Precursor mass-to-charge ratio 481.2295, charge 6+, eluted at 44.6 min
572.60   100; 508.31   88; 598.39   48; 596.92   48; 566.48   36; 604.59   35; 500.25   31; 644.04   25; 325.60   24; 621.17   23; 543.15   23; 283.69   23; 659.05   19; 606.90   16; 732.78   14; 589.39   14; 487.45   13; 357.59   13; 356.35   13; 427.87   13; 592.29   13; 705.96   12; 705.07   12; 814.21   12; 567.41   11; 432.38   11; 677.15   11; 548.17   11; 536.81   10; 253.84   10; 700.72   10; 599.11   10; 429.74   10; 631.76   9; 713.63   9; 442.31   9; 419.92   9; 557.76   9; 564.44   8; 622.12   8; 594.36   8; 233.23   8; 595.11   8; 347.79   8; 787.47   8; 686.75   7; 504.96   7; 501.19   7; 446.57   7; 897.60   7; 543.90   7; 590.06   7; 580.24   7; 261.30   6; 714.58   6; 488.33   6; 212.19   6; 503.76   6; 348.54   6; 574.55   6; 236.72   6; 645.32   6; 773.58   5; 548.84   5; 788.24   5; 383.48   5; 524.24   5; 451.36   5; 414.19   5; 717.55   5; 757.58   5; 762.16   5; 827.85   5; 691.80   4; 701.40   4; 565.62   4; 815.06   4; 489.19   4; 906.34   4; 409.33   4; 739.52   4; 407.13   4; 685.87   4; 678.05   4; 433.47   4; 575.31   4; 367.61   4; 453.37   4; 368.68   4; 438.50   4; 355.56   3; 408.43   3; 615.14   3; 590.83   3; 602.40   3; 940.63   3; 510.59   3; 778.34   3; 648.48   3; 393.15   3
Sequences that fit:
  THTC[Carbamidomethyl]PPC[Carbamidomethyl]PAPELLGGPSVFLFPPKPK with a potassium ion in place of a proton (+37.956 Da) (unlocalised), probability 90%
Measured neutral mass: 2881.333 Da
Matched peaks:
- 566.48: y5
- 283.69: y5^2
- 713.63: y6 +F
- 487.45: y8^2 +FL
- 621.17: y17^3
- 500.25: b4
- 427.87: b7^2 +PPC[Carbamidomethyl]
- 644.04: b11^2
- 814.21: b15^2
- 501.19: b4+i
- 567.41: y5+i

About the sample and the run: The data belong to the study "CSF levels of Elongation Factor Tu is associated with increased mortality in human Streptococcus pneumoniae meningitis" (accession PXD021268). Biological source: Homo sapiens. Sample details: material: cerebrospinal fluid; clinical group: pneumococcal meningitis; time: hospital admission, before antibiotics. Digested with trypsin. Fragmentation: CID; instrument: LTQ Orbitrap. The fragment scans are low resolution (about ±0.5 m/z).